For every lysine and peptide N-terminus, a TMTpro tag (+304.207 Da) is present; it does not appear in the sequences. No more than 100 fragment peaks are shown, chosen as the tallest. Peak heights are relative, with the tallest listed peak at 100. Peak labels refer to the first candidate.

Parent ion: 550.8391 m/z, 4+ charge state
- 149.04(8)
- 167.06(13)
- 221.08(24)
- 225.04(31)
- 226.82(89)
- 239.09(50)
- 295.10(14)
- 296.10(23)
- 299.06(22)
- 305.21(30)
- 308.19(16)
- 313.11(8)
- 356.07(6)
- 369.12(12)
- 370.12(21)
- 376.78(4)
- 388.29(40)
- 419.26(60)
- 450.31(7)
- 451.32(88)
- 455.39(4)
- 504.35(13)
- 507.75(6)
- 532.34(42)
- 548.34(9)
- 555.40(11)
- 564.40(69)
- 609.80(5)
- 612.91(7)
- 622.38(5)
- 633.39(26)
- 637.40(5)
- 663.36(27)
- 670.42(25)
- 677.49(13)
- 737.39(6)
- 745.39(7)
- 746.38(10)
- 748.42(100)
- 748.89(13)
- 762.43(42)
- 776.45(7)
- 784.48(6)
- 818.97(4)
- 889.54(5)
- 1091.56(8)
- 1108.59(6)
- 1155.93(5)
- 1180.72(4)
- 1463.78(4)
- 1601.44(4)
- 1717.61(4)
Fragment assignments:
451.32: y1
564.40: y2
677.49: y3
555.40: y4^2
612.91: y5^2
670.42: y6^2
784.48: y8^2
419.26: b1
532.34: b2
633.39: b3
748.42: b4
1091.56: b7
762.43: b8^2
818.97: b9^2
504.35: a2
548.34: int(DK)
663.36: int(DDK)
776.45: int(IDDK)
305.21: tag ion
ID: NITDIDDKIIK (very high, 99%)
Formula: C80[13C]21H173N17[15N]6O29; Bonds covered: 10 of 10

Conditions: Digestion enzyme: trypsin. Instrument = Orbitrap Fusion Lumos.